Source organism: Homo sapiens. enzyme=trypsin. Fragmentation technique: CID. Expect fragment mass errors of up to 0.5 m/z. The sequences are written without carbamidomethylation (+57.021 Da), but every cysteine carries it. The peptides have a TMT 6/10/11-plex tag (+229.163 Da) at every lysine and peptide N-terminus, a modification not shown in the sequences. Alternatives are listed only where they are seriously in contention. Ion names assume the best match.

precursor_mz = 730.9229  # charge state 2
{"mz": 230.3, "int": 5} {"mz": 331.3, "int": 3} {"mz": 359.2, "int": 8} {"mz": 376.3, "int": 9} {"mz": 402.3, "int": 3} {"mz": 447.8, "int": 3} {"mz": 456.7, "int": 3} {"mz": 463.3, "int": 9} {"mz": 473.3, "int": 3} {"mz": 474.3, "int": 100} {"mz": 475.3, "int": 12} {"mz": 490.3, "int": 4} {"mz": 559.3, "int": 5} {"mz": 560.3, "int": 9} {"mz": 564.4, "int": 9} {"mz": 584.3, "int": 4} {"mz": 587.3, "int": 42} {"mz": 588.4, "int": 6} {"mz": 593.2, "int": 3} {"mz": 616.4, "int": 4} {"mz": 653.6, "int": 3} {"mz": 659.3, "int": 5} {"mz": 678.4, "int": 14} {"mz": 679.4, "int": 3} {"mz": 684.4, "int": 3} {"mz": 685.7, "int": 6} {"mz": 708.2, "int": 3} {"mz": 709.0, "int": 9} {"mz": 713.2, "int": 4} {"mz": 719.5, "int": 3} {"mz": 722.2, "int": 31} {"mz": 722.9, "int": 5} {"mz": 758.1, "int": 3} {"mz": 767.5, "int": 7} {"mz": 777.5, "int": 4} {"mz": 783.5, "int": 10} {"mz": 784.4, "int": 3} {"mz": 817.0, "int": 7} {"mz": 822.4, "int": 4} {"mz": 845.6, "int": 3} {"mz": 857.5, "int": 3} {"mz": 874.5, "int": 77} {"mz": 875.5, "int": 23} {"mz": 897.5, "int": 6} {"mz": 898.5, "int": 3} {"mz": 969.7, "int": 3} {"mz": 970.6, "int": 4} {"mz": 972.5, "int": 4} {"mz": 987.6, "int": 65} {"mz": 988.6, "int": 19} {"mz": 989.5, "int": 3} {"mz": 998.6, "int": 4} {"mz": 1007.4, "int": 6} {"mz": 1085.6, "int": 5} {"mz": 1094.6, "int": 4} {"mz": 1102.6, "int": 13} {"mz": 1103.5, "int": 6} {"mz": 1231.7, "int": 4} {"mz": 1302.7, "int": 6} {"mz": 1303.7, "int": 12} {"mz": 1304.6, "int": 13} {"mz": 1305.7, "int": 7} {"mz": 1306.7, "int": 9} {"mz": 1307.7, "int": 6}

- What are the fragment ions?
  y1 (376.3); y2 (463.3); y3 (564.4); y4 (678.4); y5 (777.5); y6 (874.5); y7 (987.6); y8 (1102.6); b1 (359.2); b2 (474.3); b3 (587.3); b4 (684.4); b5 (783.5); b6 (897.5); b7 (998.6); y6-NH3 (857.5); y7-H2O (969.7); a1 (331.3); a3 (559.3); precursor-H2O++ (722.2); b2 isotope (475.3); b3 isotope (588.4); y4 isotope (679.4); b5 isotope (784.4); y6 isotope (875.5); b6 isotope (898.5); y7 isotope (988.6); y8 isotope (1103.5)

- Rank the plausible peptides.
  EDLPVNTSK - 99%

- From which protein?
  Protein LYRIC (MTDH, Q86UE4), residues 471 to 479.

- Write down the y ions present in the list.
  y1, y2, y3, y4, y5, y6, y7 and y8.